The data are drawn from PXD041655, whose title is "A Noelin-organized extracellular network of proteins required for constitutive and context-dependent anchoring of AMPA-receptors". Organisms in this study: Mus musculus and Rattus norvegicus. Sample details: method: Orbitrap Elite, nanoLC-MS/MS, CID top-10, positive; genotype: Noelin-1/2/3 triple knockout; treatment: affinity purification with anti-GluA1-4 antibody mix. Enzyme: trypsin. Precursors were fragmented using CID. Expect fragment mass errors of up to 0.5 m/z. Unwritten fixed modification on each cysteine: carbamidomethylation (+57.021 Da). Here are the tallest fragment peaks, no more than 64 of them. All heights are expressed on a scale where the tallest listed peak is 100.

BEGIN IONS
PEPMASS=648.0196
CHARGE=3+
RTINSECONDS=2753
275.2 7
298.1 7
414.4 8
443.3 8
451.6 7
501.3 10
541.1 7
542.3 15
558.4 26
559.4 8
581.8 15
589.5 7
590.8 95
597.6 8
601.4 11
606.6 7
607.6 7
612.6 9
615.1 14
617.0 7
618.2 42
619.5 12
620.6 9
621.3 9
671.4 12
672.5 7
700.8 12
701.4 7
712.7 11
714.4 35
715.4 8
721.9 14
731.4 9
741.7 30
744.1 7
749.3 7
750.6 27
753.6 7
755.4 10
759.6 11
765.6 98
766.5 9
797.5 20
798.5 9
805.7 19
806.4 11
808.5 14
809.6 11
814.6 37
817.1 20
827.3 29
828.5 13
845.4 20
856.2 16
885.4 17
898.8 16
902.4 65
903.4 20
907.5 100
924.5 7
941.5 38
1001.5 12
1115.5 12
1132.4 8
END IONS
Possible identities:
#1 KWQVTAINVGNINNDKK [99%]
Calculated mass: 1941.0432 Da | Precursor mass error: -3.2 ppm | Explained intensity: 50% | Bond coverage: 12 of 16 | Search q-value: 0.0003 | Neutral mass: 1941.037 Da
Peak labels:
275.2  y2
298.1  b2-NH3
443.3  b3
451.6  y8^2
501.3  y9^2
542.3  b4
558.4  y10^2
615.1  y11^2
618.2  y5
700.8  y13^2
714.4  b6
715.4  b6+i
731.4  y6
750.6  y14^2
814.6  y15^2
827.3  b7
828.5  b7+i
845.4  y7
885.4  y8-NH3
902.4  y8
903.4  y8+i
907.5  y16^2
924.5  b8-NH3
941.5  b8
1001.5  y9
1115.5  y10